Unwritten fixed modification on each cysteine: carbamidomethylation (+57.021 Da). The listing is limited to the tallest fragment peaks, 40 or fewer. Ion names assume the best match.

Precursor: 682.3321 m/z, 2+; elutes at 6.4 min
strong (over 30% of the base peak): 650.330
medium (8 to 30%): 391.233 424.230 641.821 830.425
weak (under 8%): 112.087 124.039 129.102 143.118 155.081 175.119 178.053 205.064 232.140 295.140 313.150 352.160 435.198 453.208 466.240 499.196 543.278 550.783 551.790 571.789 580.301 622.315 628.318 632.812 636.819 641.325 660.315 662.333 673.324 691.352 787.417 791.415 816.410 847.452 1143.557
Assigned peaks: 112.087: imm. R-NH3 | 175.119: y1 | 205.064: b2 | 232.140: y2 | 295.140: b4-CH4SO | 313.150: int GPGT | 352.160: b5-CH4SO | 424.230: y8++ | 453.208: b6-CH4SO | 466.240: y9-NH3++ | 499.196: b6-H2O | 543.278: y11-NH3++ | 551.790: y11++ | 571.789: y12-NH3++ | 580.301: y12++ | 650.330: p-CH4SO++ | 662.333: y6-NH3 | 673.324: p-H2O++ | 830.425: y8-NH3 | 847.452: y8
Best match: GM(+15.99)GPGTPAGYGR(+14.02)GR, 0.35

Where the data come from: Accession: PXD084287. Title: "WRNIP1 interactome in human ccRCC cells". The sample was sourced from Homo sapiens. Conditions of this sample: strain: 786-O; material: cell lysate immunoprecipitate; health: clear cell renal cell carcinoma; treatment: MG132; time: 6 h; extract: anti-WRNIP1 immunoprecipitation. Digestion enzyme: trypsin. Which instrument and fragmentation? Q Exactive HF and HCD.